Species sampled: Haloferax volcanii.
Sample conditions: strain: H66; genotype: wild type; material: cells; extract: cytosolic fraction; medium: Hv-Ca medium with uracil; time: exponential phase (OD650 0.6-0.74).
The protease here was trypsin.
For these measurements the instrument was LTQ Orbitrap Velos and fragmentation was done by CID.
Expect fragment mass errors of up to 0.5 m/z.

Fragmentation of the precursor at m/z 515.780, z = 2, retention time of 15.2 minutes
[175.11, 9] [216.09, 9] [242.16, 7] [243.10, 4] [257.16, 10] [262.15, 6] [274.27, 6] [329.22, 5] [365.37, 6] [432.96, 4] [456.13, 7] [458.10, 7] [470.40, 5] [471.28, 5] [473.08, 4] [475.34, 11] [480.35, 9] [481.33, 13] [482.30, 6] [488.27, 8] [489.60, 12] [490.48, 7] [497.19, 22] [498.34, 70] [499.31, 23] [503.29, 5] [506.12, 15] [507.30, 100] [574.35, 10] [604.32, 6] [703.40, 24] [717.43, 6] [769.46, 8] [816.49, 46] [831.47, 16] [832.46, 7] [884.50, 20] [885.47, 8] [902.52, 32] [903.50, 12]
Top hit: KANLENVDK
P(correct): 0.99
Close rivals: none
Mods: none | Explained intensity: 21% | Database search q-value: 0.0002 | Order not shown by the fragments: N6-V7
Fragment assignments:
262.15: y2
475.34: y4
604.32: y5
717.43: y6
769.46: b7
831.47: y7
832.46: y7+i
884.50: b8
902.52: y8
903.50: y8+i